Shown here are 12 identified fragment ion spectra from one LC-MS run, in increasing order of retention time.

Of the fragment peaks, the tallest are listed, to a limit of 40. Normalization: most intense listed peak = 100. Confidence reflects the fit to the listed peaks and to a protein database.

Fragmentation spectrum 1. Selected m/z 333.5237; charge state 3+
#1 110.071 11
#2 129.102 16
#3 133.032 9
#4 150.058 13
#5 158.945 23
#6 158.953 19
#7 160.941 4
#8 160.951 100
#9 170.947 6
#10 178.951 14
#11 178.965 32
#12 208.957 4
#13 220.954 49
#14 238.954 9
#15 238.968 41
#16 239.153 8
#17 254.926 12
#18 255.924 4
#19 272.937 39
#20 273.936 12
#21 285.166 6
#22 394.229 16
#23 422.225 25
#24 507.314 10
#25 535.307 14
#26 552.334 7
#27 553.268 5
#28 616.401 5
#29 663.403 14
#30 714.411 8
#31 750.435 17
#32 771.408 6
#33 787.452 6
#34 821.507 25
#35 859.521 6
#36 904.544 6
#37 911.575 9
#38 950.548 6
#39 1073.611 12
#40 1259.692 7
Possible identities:
1. RQHLKSVM (99%)
Mods: none
Explained intensity: 20%
Observed mass: 997.549 Da
Assigned peaks: 110.071 immonium H; 150.058 y1+; 285.166 b2+; 394.229 a3+; 422.225 b3+; 507.314 a4+; 535.307 b4+; 663.403 b5+; 750.435 b6+

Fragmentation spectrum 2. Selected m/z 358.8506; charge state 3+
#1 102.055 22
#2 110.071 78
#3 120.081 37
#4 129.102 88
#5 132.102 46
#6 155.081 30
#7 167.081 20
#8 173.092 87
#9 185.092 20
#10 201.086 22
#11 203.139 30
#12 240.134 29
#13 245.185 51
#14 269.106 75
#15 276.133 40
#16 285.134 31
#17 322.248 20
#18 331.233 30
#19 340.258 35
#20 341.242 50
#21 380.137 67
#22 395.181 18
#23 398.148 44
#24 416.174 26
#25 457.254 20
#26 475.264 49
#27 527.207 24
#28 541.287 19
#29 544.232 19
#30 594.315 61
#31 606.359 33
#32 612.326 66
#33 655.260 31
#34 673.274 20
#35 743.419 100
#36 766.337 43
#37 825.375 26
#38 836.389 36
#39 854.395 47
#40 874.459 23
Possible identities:
1. AEMHFQKAL (99%)
Mods: none
Explained intensity: 48%
Observed mass: 1073.530 Da
Assigned peaks: 102.055 immonium E; 110.071 immonium H; 120.081 immonium F; 132.102 y1+; 173.092 a2+; 201.086 b2+; 203.139 y2+; 331.233 y3+; 380.137 internal EMH-H2O; 398.148 internal EMH; 416.174 internal MHF; 475.264 internal FQKA; 541.287 internal HFQK; 544.232 internal MHFQ; 606.359 y5+; 743.419 y6+; 854.395 b7-H2O+; 874.459 y7+

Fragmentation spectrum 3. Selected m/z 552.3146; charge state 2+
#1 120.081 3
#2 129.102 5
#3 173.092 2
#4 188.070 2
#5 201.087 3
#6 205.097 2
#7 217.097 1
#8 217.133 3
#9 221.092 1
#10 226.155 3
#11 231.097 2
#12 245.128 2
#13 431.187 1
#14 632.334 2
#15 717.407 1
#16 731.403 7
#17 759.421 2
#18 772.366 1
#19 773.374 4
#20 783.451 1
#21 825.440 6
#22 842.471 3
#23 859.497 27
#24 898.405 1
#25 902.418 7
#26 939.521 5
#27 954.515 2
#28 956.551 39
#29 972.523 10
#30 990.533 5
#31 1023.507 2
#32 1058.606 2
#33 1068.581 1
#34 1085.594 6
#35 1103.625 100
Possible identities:
1. FPKVRESQL (99%)
Mods: none
Explained intensity: 76%
Observed mass: 1102.615 Da
Assigned peaks: 120.081 immonium F; 217.133 a2+; 245.128 b2+; 632.334 y5+; 731.403 y6+; 842.471 y7-NH3+; 859.497 y7+; 939.521 y8-NH3+; 954.515 b8-H2O+; 956.551 y8+; 972.523 b8+; 1103.625 prec+

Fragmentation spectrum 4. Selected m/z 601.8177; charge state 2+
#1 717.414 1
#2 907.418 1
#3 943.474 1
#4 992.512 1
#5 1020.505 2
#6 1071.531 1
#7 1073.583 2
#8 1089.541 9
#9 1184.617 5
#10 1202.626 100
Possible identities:
1. ELNERWRSL (90%)
Mods: none
Explained intensity: 85%
Observed mass: 1201.621 Da
Assigned peaks: 717.414 y5+; 943.474 y7-NH3+; 1071.531 b8+; 1073.583 y8+; 1202.626 prec+

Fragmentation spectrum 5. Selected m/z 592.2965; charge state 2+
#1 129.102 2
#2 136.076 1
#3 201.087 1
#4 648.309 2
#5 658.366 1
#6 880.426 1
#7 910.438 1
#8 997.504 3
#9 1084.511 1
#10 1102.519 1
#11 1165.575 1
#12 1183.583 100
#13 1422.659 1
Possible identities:
1. [Gln->pyro-Glu]-QEREPTRVW (90%)
Mods: cyclisation to pyroglutamate on the N-terminus
Explained intensity: 87%
Observed mass: 1182.578 Da
Assigned peaks: 658.366 y5+; 880.426 b7+; 1183.583 prec+

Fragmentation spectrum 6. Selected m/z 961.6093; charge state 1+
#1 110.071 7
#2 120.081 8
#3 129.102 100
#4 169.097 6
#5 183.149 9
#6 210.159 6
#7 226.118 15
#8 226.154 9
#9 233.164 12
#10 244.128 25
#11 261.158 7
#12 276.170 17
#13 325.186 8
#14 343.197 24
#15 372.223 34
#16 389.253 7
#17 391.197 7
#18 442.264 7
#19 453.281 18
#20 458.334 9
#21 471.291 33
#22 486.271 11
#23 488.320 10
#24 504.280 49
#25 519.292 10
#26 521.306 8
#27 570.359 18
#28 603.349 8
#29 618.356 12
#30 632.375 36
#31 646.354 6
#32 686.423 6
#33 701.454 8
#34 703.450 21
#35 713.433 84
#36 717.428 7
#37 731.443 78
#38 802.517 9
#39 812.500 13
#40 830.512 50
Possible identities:
1. LFKDKVVL (90%)
2. IFKDKVVL (10%)
The I/L forms fit the peaks equally well.
Mods: none
Explained intensity: 69%
Observed mass: 960.602 Da
Assigned peaks, assuming the first: 120.081 immonium F; 233.164 a2+; 244.128 internal KD; 261.158 b2+; 276.170 internal FK; 343.197 internal DKV; 372.223 internal KDK; 389.253 b3+; 391.197 internal FKD; 442.264 internal DKVV; 458.334 y4+; 471.291 internal KDKV; 486.271 b4-H2O+; 504.280 b4+; 519.292 internal FKDK; 632.375 b5+; 701.454 y6+; 703.450 a6+; 713.433 b6-H2O+; 731.443 b6+; 802.517 a7+; 812.500 b7-H2O+; 830.512 b7+

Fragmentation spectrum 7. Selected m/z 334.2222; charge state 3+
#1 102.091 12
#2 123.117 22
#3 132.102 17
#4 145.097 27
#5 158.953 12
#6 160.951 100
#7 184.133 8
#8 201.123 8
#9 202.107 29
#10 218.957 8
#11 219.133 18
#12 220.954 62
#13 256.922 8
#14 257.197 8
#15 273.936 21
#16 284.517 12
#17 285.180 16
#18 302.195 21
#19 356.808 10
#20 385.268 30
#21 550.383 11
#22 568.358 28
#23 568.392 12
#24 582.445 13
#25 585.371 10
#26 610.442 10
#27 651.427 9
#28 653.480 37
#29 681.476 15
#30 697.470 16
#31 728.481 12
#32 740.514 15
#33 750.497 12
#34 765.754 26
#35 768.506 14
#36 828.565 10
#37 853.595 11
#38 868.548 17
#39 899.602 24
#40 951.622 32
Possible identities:
1. TALRKVLSL (99%)
Mods: none
Explained intensity: 16%
Observed mass: 999.645 Da
Assigned peaks: 132.102 y1+; 145.097 a2+; 201.123 y2-H2O+; 219.133 y2+; 651.427 b6-H2O+; 697.470 y6-H2O+; 828.565 y7+; 899.602 y8+

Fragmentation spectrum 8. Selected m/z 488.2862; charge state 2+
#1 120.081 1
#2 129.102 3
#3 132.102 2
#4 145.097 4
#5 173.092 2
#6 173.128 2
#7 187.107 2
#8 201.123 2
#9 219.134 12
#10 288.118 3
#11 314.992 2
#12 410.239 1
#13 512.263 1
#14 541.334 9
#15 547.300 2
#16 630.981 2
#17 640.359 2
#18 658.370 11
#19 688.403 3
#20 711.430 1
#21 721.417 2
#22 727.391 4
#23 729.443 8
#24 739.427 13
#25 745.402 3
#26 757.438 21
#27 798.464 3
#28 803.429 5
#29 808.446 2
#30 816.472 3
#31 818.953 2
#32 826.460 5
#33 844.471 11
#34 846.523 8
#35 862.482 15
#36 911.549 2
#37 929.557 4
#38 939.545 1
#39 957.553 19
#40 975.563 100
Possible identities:
1. EMRLKVSL (99%)
Mods: none
Explained intensity: 67%
Observed mass: 974.558 Da
Assigned peaks: 132.102 y1+; 201.123 y2-H2O+; 219.134 y2+; 512.263 b4-H2O+; 640.359 b5-H2O+; 658.370 b5+; 729.443 a6+; 739.427 b6-H2O+; 757.438 b6+; 816.472 a7+; 826.460 b7-H2O+; 844.471 b7+; 846.523 y7+; 975.563 prec+

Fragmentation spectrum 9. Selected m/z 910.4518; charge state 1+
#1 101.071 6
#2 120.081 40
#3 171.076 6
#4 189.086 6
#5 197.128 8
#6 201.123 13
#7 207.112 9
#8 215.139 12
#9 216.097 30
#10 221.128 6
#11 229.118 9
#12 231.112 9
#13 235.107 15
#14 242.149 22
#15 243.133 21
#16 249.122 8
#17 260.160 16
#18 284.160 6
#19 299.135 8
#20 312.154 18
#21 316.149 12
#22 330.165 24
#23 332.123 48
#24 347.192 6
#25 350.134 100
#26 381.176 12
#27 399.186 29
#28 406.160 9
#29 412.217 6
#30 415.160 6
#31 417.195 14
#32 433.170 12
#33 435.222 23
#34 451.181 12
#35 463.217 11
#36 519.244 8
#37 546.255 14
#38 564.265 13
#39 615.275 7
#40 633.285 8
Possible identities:
1. FSDLTSQL (99%)
Mods: none
Explained intensity: 55%
Observed mass: 909.445 Da
Assigned peaks: 101.071 immonium Q; 120.081 immonium F; 207.112 a2+; 235.107 b2+; 242.149 y2-H2O+; 260.160 y2+; 312.154 internal DLT-H2O; 316.149 internal SDL; 330.165 internal DLT; 347.192 y3+; 350.134 b3+; 417.195 internal SDLT; 435.222 a4+; 463.217 b4+; 546.255 b5-H2O+; 564.265 b5+; 633.285 b6-H2O+

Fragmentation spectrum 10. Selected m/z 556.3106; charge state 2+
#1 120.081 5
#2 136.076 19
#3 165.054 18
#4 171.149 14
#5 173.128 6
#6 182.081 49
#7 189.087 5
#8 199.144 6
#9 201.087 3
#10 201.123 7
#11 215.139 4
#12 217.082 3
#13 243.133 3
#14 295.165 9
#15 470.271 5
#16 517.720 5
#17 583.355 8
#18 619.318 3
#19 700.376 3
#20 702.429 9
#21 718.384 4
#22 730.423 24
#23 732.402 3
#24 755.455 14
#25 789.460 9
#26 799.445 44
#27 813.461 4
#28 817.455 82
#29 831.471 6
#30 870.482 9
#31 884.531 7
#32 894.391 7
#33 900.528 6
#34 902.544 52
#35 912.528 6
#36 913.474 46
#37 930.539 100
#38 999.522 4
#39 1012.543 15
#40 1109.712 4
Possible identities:
1. VVDRIFSLY (99%)
Mods: none
Explained intensity: 82%
Observed mass: 1110.607 Da
Assigned peaks: 120.081 immonium F; 136.076 immonium Y; 171.149 a2+; 173.128 internal SL-CO; 182.081 y1+; 199.144 b2+; 201.123 internal SL; 295.165 y2+; 470.271 b4+; 583.355 b5+; 702.429 a6+; 730.423 b6+; 789.460 a7+; 799.445 b7-H2O+; 817.455 b7+; 902.544 a8+; 912.528 b8-H2O+; 913.474 y7+; 930.539 b8+; 1012.543 y8+

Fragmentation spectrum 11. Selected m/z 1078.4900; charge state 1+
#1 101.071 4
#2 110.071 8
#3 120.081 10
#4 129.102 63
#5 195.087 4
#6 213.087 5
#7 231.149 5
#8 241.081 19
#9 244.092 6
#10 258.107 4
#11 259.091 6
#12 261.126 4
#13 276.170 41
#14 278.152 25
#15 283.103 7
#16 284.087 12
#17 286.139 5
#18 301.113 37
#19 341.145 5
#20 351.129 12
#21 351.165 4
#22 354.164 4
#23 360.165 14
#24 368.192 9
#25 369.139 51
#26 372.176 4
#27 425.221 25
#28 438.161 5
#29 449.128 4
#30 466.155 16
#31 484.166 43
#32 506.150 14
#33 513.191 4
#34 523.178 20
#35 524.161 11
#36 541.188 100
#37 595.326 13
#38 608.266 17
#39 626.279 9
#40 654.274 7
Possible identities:
1. [Gln->pyro-Glu]-QEQDGIFKM (99%)
Mods: cyclisation to pyroglutamate on the N-terminus
Explained intensity: 70%
Observed mass: 1077.483 Da
Assigned peaks: 101.071 immonium Q; 120.081 immonium F; 213.087 a2+; 241.081 b2+; 244.092 internal QD; 258.107 internal EQ; 276.170 internal FK; 278.152 y2+; 286.139 internal DGI; 301.113 internal QDG; 341.145 a3+; 369.139 b3+; 425.221 y3+; 466.155 b4-H2O+; 484.166 b4+; 513.191 a5+; 523.178 b5-H2O+; 524.161 b5-NH3+; 541.188 b5+; 595.326 y5+; 626.279 a6+; 654.274 b6+

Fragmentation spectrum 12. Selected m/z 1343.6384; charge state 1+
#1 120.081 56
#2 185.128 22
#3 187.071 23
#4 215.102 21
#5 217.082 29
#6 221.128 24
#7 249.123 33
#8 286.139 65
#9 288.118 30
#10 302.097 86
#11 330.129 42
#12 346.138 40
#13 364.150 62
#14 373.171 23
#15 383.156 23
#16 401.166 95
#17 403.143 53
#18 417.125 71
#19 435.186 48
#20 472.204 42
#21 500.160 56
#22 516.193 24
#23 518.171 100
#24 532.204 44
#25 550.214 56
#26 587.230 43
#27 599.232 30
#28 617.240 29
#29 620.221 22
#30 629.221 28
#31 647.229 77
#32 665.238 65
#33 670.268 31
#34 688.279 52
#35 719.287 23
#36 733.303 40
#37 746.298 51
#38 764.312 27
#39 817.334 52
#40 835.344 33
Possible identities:
1. FTDADDVAILTY (99%)
Mods: none
Explained intensity: 58%
Observed mass: 1342.631 Da
Assigned peaks: 120.081 immonium F; 221.128 a2+; 249.123 b2+; 286.139 internal DVA; 288.118 internal TDA; 302.097 internal DAD; 330.129 internal DDV; 364.150 b3+; 401.166 internal ADDV; 403.143 internal TDAD; 417.125 internal DADD; 435.186 b4+; 550.214 b5+; 647.229 b6-H2O+; 665.238 b6+; 746.298 b7-H2O+; 764.312 b7+; 817.334 b8-H2O+; 835.344 b8+

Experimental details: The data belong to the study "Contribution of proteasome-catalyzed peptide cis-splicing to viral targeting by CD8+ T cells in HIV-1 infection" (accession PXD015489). The biological source of the sample is Homo sapiens. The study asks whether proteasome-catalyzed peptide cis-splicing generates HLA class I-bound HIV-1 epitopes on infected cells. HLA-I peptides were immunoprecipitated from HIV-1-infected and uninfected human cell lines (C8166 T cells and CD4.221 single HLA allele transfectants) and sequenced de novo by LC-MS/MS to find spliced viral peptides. Recorded for this sample: strain: C8166; material: T cell line cells; treatment: uninfected; extract: HLA class I-bound peptides (W6/32 immunoprecipitation). Measurement was carried out with no protease digestion. Instrument | Orbitrap Fusion Lumos.